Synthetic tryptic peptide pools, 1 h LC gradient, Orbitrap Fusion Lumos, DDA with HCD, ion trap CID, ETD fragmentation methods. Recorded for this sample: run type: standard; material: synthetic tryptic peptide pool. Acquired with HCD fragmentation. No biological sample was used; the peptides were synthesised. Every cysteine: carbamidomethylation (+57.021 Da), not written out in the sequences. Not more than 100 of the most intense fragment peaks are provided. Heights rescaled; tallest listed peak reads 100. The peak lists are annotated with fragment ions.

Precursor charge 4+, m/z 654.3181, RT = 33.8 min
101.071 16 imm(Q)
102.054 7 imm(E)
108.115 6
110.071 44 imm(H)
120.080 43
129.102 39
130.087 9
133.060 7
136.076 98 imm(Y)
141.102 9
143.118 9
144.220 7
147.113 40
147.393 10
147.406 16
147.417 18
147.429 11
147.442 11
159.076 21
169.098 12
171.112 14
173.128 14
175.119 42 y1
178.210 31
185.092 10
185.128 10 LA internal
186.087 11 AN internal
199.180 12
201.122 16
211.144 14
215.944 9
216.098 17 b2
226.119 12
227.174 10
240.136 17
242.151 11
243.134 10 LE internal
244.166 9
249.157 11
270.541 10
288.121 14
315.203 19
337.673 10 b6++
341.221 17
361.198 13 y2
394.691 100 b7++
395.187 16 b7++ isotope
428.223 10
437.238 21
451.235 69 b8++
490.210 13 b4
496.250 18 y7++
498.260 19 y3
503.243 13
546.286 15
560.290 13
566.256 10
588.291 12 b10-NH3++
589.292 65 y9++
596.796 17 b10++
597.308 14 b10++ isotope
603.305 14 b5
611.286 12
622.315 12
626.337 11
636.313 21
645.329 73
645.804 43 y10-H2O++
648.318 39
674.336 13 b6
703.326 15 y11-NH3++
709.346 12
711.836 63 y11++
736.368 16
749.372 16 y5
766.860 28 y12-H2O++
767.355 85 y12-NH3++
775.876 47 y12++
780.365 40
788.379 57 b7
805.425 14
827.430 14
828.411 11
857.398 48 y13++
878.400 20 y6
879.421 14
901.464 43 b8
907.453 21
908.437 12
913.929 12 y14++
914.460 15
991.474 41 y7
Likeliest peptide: TNHHLANLYQNMSVLENHHWR
Probability: 99%
PTMs: none | Formula: C114H168N38O32S | Theoretical neutral mass: 2613.2408 Da | Explained intensity: 55% | Measured neutral mass: 2613.243 Da | Order not fixed by the main ion series: T1-N2, N11-M12, S13-V14, N17-H18